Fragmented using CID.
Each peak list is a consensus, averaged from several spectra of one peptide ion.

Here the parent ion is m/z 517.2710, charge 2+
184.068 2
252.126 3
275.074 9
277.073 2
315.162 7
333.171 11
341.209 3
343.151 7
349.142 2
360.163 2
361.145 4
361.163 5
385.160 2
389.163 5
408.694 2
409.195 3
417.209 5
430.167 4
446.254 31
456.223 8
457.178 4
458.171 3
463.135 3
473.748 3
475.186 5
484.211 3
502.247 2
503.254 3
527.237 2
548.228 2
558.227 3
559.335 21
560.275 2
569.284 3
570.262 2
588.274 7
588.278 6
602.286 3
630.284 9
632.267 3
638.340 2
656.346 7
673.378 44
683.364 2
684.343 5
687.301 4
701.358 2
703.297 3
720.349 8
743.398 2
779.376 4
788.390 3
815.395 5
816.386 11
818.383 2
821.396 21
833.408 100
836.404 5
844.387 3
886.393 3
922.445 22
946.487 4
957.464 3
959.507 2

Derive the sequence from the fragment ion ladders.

A neutral mass of 1032.527 Da follows from the precursor at m/z 517.2710 with charge 2+.

y series read C-terminus first; origin at water plus a proton (19.018):
y ion 333.171: +314.153 = a gap, perhaps Q + W
y ion 446.254: +113.083 = L/I
y ion 559.335: +113.081 = L/I
y ion 673.378: +114.043 = N
y ion 833.408: +160.030 = a gap, perhaps C + G
y ion 946.487: +113.079 = L/I
Interval from the last y ion to the full peptide (MH+): 87.05 = S

b-ion series, N-terminus onward, starting at 1.007 (a proton):
b ion 361.145: +360.138 = an unassigned stretch
b ion 475.186: +114.041 = N
b ion 588.278: +113.092 = L/I
b ion 701.358: +113.080 = L/I
Delta (MH+ - H2O - last b): 314.17 = a gap, perhaps K + W

What the steps support is SL[160.030 Da]NLL[314.153 Da]; they leave the rest open. Read L as L or I.

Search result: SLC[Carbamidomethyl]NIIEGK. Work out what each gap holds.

C[Carbamidomethyl] accounts for the 160.030 gap (calc. 160.031).
EGK accounts for the 314.153 gap (calc. 314.159).
Peptide mass: 1032.527 Da (calculated).

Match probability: 99%
Peak labels: 275.074 internal-C[Carbamidomethyl]N, 315.162 y3-H2O+, 333.171 y3+, 341.209 internal-NII, 361.145 b3+, 408.694 y7-NH3++, 417.209 y7++, 446.254 y4+, 457.178 b4-H2O+, 458.171 b4-NH3+, 473.748 y8++, 475.186 b4+, 559.335 y5+, 560.275 a5+, 570.262 b5-H2O+, 588.278 b5+, 656.346 y6-NH3+, 673.378 y6+, 701.358 b6+, 815.395 y7-H2O+, 816.386 y7-NH3+, 833.408 y7+, 946.487 y8+